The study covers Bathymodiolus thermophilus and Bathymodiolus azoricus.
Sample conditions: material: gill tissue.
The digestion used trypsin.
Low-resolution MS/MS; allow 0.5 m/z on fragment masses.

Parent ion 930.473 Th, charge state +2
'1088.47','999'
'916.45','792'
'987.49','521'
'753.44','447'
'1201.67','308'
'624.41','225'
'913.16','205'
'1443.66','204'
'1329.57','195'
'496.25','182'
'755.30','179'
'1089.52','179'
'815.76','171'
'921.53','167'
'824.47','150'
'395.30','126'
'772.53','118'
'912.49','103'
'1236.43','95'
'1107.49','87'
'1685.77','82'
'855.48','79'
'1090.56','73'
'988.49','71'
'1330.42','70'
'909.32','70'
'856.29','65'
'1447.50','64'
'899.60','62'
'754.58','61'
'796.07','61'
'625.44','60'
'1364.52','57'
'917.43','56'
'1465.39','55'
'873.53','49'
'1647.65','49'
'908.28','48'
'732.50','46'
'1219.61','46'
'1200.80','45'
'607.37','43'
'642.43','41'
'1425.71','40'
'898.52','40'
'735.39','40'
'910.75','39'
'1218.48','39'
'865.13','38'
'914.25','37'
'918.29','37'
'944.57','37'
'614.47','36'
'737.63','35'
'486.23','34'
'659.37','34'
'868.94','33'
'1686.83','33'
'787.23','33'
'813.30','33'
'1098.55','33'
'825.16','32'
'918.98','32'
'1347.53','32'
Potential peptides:
1. LVGFNQLTAYEQTGYR (confidence 99%)
PTMs: none
Chemical formula: C84H126N22O26
Cleavages seen: 13 of 15
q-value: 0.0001
Order taken from the database: L1-V2, G14-Y15
Fragment ions: y3 = 395.30 | y4 = 496.25 | y5 = 624.41 | y6 = 753.44 | y7 = 916.45 | y8 = 987.49 | y9 = 1088.47 | y10 = 1201.67 | y11 = 1329.57 | y12 = 1443.66 | y13++ = 796.07 | y14 = 1647.65 | y14++ = 824.47 | b6 = 659.37 | b7 = 772.53 | b8 = 873.53 | b9 = 944.57 | b10 = 1107.49 | b11 = 1236.43 | b12 = 1364.52 | b15 = 1685.77 | y5-NH3 = 607.37 | y6-H2O = 735.39 | y7-H2O = 898.52 | y12-H2O = 1425.71 | b6-NH3 = 642.43 | b7-NH3 = 755.30 | b8-H2O = 855.48 | b11-H2O = 1218.48 | b11-NH3 = 1219.61 | b12-NH3 = 1347.53 | p-H2O++ = 921.53 | y5 13C = 625.44 | y7 13C = 917.43 | y8 13C = 988.49 | y11 13C = 1330.42 | b15 13C = 1686.83